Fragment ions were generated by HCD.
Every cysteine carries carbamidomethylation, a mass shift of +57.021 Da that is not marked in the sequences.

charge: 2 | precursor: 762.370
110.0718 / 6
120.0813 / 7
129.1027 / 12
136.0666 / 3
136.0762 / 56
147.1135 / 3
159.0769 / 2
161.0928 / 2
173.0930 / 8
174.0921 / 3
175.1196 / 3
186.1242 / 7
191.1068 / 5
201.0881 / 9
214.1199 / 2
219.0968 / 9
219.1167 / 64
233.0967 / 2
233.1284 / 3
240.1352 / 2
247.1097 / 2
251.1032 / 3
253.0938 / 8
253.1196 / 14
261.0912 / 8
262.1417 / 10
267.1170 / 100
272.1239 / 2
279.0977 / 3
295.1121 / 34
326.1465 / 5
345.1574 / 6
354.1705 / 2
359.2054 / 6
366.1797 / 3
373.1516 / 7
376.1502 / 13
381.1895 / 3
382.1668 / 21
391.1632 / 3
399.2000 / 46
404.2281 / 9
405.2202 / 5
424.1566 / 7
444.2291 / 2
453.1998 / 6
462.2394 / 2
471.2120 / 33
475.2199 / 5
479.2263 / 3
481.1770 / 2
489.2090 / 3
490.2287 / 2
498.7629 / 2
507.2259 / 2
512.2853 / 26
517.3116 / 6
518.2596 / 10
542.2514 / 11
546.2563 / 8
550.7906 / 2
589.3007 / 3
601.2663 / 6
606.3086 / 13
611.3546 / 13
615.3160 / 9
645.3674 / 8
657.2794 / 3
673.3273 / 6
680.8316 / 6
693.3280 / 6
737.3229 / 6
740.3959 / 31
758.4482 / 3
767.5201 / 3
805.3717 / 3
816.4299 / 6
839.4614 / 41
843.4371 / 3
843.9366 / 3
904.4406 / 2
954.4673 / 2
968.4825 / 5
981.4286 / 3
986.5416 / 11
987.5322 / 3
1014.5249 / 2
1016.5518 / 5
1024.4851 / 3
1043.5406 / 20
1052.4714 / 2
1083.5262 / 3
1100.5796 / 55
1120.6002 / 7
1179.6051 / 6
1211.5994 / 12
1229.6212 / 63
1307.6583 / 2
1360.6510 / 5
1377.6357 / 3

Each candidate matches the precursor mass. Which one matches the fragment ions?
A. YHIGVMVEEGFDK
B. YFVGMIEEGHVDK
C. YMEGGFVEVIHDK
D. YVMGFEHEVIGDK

Answer: C
b and y ions that find a matching peak: 5 for A, 5 for B, 19 for C and 5 for D.

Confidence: 99%
Peak assignments: 147.1135 (y1 +K), 262.1417 (y2 +D), 399.2000 (y3 +H), 512.2853 (y4 +I), 611.3546 (y5 +V), 740.3959 (y6 +E), 839.4614 (y7 +V), 986.5416 (y8 +F), 1043.5406 (y9 +G), 1100.5796 (y10 +G), 550.7906 (y10^2+), 1229.6212 (y11 +E), 615.3160 (y11^2+), 1360.6510 (y12 +M), 680.8316 (y12^2+), 295.1121 (b2 +YM), 424.1566 (b3 +E), 481.1770 (b4 +G), 1377.6357 (b12), 129.1027 (y1-H2O), 381.1895 (y3-H2O), 382.1668 (y3-NH3), 1211.5994 (y11-H2O), 606.3086 (y11-H2O^2+), 267.1170 (a2), 233.0967 (int(ME-CO)), 253.0938 (int(HD)), 261.0912 (int(ME)), 366.1797 (int(IHD)), 391.1632 (int(EGGF)), 110.0718 (imm(H)), 120.0813 (imm(F)), 136.0762 (imm(Y))